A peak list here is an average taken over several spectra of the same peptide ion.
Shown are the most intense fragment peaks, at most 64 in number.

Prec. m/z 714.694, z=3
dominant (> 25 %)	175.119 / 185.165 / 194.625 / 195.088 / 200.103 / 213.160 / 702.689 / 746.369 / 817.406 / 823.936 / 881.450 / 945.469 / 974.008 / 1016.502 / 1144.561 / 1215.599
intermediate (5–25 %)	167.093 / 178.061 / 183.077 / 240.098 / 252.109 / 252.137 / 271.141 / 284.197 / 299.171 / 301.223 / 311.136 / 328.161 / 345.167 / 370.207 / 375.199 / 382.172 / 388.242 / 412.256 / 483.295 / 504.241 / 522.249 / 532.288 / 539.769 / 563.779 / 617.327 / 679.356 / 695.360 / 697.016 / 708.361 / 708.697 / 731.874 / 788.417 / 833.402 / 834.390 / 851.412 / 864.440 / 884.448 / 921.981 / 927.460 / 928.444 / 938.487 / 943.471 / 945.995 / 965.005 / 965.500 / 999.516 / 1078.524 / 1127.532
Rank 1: GHGKDALGQVDIVAN(deam)YN(deam)GRR
Confidence in the match: 90%
Modifications: deamidation on N15 and deamidation on N17 | Formula: C90H144N30O31 | Theoretical neutral mass: 2141.0614 Da | Explained intensity: 22% | From protein: 2-isopropylmalate synthase (leuA, P09151) | Taxon: Escherichia coli | Order not shown by the fragments: G1-H2, K4-L7, G8-Q9, V10-D11, I12-Y16, G18-R19
Explained peaks:
167.09  a2
175.12  y1
194.63  y3++
195.09  b2
252.11  b3
252.14  y4++
284.20  internal IVA
299.17  internal LGQ
370.21  internal ALGQ
388.24  y3
539.77  b11++
679.36  b7
708.70  precursor-H2O+++
864.44  b9
946.00  y17++
965.50  y18-H2O++
1078.52  b11

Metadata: The sample analysed here came from Escherichia coli. Ion dissociation was performed by HCD.